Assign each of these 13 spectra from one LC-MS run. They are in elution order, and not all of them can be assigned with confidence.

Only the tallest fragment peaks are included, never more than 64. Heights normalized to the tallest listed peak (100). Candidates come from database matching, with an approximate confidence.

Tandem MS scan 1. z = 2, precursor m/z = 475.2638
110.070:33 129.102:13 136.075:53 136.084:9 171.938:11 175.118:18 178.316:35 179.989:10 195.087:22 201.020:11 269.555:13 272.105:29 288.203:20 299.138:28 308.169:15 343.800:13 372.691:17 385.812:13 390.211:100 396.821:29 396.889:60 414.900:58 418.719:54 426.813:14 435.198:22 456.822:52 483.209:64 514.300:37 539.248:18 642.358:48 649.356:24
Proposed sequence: unidentified

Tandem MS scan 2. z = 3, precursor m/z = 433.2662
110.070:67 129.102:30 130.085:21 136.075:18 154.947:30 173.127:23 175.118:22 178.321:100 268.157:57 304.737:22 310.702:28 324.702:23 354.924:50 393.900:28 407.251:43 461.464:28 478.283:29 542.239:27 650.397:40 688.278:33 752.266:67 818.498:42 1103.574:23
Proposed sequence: RIHQIAVHPVK, good, 90%
Mods: none | Calculated monoisotopic mass: 1296.7779 Da | Bond coverage: 5 of 10
Marked peaks:
110.070,imm. H
129.102,y1-H2O
130.085,y1-NH3
268.157,b4^2+
324.702,b5^2+
407.251,b3
478.283,b8^2+
650.397,y6
818.498,b7

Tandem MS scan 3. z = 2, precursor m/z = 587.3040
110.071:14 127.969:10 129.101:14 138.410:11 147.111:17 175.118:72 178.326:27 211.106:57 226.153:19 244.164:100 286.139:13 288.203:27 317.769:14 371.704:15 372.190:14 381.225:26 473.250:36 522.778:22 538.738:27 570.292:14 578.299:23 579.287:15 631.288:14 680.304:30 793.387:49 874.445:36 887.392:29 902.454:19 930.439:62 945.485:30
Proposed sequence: (+42.01)-SVADQHLHPK, good, 95%
Mods: acetylation on the N-terminus | Calculated monoisotopic mass: 1172.5938 Da | Bond coverage: 7 of 9
Marked peaks:
110.071,imm. H
129.101,y1-H2O
147.111,y1
211.106,b2-H2O
226.153,y2-H2O
244.164,y2
286.139,internal-VAD
371.704,y6-NH3^2+
381.225,y3
473.250,y8^2+
522.778,y9^2+
578.299,precursor-H2O^2+
680.304,b6
793.387,b7
874.445,y7
930.439,b8
945.485,y8

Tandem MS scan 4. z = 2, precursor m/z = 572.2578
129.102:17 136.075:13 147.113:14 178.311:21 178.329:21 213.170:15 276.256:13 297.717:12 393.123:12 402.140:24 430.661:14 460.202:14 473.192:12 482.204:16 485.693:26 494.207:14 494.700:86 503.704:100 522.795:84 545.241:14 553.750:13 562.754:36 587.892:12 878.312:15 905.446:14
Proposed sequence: unidentified

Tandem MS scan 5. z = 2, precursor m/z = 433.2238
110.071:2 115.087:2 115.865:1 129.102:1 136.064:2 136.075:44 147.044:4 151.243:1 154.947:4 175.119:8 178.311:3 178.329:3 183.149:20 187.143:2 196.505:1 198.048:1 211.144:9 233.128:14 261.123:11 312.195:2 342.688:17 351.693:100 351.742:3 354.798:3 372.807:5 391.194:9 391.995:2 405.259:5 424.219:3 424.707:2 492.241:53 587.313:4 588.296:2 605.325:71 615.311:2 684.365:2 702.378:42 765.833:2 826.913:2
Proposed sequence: YPLTSER, good, 90%
Mods: none | Calculated monoisotopic mass: 864.4341 Da | Bond coverage: 5 of 6
Marked peaks:
136.075,imm. Y
175.119,y1
183.149,internal-PL-CO
211.144,internal-PL
233.128,a2
261.123,b2
342.688,y6-H2O^2+
351.693,y6^2+
391.194,y3
424.219,precursor-H2O^2+
424.707,precursor-NH3^2+
492.241,y4
587.313,y5-H2O
588.296,y5-NH3
605.325,y5
684.365,y6-H2O
702.378,y6

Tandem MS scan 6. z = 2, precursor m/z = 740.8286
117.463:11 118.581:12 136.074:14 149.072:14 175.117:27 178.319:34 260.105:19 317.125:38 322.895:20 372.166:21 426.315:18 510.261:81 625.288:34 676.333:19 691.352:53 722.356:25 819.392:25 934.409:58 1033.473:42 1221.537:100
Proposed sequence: no confident match

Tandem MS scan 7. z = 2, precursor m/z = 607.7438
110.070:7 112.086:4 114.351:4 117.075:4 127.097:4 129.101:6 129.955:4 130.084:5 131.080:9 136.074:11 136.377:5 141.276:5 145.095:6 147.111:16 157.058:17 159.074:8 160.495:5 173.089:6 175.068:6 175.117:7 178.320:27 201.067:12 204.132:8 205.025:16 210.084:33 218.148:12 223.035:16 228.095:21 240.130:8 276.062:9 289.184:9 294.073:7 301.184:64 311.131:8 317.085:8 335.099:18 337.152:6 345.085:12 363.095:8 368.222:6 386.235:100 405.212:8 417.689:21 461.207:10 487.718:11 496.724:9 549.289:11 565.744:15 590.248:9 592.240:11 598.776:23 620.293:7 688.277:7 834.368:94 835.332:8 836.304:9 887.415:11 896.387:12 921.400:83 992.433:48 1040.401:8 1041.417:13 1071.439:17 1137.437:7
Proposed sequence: none found

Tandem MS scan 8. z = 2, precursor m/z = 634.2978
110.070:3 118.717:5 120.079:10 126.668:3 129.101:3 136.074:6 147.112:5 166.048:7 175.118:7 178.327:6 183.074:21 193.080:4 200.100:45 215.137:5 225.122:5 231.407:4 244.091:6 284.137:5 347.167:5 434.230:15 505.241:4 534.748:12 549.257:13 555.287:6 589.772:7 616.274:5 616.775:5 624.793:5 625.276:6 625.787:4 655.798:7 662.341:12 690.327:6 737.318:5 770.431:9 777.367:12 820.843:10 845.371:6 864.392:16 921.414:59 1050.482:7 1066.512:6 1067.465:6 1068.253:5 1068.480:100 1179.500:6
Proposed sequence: no peptide assigned

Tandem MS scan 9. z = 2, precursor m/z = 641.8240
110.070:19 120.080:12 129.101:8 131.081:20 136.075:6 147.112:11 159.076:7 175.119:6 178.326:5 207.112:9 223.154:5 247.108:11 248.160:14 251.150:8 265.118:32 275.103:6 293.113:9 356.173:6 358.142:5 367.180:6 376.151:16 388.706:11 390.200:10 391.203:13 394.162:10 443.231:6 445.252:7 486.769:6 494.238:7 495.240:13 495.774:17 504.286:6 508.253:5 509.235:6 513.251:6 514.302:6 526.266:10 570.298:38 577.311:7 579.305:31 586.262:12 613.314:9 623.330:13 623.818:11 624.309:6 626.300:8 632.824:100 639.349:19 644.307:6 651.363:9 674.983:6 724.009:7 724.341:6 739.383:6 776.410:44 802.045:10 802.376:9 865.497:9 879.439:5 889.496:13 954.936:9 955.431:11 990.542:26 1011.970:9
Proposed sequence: no confident match

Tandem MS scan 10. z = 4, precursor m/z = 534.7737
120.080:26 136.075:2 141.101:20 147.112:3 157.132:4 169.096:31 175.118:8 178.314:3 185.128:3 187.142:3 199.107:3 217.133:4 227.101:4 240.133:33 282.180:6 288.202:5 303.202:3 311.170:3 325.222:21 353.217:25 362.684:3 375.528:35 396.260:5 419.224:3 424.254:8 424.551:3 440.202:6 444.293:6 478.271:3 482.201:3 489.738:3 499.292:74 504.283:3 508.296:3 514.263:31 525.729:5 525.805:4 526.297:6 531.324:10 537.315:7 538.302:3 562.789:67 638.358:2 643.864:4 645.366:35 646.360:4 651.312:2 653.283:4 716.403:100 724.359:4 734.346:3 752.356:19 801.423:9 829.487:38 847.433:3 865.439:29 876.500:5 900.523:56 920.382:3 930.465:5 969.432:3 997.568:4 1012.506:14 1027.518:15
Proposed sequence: none found

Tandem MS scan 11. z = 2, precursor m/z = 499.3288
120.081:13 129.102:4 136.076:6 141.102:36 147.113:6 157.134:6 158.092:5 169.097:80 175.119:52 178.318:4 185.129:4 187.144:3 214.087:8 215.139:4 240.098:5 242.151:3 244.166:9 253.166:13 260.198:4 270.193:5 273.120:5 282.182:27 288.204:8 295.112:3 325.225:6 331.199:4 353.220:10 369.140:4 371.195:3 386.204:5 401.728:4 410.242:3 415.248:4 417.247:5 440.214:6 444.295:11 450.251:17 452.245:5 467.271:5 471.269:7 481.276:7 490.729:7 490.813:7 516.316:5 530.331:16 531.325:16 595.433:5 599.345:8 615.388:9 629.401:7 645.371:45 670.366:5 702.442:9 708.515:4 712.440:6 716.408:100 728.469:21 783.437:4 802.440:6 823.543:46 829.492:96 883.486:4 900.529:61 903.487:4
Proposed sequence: LRIVLLDR, good, 95%
Mods: none | Calculated monoisotopic mass: 996.6444 Da | Bond coverage: 6 of 7
Marked peaks:
158.092,y1-NH3
175.119,y1
253.166,b2-NH3
270.193,b2
273.120,y2-NH3
386.204,y3-NH3
490.813,precursor-NH3^2+
516.316,y4
595.433,b5
615.388,y5
708.515,b6
728.469,y6
823.543,b7

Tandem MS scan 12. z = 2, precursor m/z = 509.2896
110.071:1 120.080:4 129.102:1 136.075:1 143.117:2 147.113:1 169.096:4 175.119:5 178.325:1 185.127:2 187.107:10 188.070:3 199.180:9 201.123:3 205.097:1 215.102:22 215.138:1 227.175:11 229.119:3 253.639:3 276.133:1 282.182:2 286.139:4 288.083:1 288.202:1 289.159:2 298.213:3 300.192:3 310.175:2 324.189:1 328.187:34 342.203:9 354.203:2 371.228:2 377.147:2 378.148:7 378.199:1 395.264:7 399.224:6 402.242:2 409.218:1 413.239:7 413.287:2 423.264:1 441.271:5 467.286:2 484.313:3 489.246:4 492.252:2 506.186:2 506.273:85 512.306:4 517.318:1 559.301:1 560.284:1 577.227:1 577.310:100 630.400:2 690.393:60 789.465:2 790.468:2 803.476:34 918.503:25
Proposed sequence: no reliable match

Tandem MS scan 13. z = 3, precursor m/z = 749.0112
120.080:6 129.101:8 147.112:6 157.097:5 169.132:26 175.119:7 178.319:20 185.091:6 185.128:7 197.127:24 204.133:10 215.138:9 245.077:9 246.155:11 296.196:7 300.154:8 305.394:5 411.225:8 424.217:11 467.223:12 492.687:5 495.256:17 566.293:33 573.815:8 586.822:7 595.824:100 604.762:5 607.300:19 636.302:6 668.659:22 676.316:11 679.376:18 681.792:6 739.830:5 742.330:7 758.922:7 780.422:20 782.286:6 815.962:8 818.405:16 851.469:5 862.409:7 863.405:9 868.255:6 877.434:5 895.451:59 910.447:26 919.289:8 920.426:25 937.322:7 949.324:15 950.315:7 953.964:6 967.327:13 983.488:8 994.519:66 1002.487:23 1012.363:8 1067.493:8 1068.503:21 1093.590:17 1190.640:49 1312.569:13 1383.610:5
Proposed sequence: unknown

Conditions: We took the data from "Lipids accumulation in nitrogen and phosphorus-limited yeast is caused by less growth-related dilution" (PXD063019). Organisms in this study: Yarrowia lipolytica and Rhodotorula toruloides. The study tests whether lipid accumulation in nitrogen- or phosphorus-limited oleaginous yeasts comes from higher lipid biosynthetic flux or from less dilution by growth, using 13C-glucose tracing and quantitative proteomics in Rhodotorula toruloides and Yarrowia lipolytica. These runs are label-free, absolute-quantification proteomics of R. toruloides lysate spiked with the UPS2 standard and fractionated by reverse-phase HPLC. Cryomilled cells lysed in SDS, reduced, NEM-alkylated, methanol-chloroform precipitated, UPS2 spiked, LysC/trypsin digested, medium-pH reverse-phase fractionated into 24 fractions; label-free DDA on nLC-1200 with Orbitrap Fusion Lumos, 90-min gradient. Sample conditions: strain: IFO0880; material: cells; method: label-free data-dependent acquisition, Orbitrap Fusion Lumos. Proteins were proteolysed with trypsin. The peptide ions were fragmented by HCD.